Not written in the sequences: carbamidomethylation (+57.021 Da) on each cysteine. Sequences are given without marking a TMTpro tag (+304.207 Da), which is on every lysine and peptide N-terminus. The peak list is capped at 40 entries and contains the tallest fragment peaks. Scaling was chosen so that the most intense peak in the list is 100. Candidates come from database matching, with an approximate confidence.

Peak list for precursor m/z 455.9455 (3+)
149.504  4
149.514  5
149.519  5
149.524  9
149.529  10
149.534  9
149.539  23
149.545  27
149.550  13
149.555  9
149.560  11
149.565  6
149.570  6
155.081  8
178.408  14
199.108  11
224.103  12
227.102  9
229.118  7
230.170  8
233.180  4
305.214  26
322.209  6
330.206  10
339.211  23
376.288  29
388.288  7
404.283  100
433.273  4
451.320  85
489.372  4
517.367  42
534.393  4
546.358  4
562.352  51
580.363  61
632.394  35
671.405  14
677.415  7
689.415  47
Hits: {"VLDGPEK": "99%"}
Mods: only the fixed ones
Molecular formula: C49[13C]14H106N10[15N]4O18
Explained intensity: 74%
From protein: Nuclear pore membrane glycoprotein 210 (NUP210, Q8TEM1)
Position in protein: 1322-1328
Taxon: Homo sapiens
Annotation:
155.081	internal GP
199.108	internal PE-CO
227.102	internal PE
229.118	internal LD
305.214	cleaved tag
330.206	y3-H2O++
339.211	y3++
376.288	a1+
404.283	b1+
451.320	y1+
489.372	a2+
517.367	b2+
562.352	y2-H2O+
580.363	y2+
632.394	b3+
671.405	b4-H2O+
677.415	y3+
689.415	b4+

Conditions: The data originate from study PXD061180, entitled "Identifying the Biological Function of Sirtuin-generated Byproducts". Sample from Homo sapiens. Sample details: strain: HCT116; material: cell lysate; extract: soluble fraction after 48-58 °C heat gradient; multiplexed treatments: water control, O-acetyl-ADP-ribose, ADP-ribose, nicotinamide, NAD, AMP (1 mM each). Proteins were cut into peptides with trypsin. Instrument: Orbitrap Fusion Lumos, HCD.